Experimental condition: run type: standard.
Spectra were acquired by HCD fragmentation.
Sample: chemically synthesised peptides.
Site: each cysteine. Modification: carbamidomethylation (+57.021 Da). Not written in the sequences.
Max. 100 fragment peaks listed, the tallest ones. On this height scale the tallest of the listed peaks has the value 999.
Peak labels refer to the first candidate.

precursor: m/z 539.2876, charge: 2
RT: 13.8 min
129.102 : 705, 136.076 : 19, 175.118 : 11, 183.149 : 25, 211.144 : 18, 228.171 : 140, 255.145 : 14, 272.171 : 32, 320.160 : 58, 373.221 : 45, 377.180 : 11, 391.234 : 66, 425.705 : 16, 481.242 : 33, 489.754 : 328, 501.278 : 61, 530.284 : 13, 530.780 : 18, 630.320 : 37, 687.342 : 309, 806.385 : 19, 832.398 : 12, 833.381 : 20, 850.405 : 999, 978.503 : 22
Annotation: Imm-Y (136.076); y1 (175.118); b2-NH3 (211.144); b2 (228.171); y2-NH3 (255.145); y2 (272.171); y3 (373.221); b3 (391.234); y7++ (425.705); y8-NH3++ (481.242); y8++ (489.754); y4 (501.278); prec-H2O++ (530.284); prec-NH3++ (530.780); y5 (630.320); y6 (687.342); y7-H2O (832.398); y7-NH3 (833.381); y7 (850.405); y8 (978.503)
Matches:
- VKYGEQTPR: firm
Precursor error: -0.8 ppm
Explained intensity: 73%
Neutral mass: 1076.561 Da
Order taken from the database: none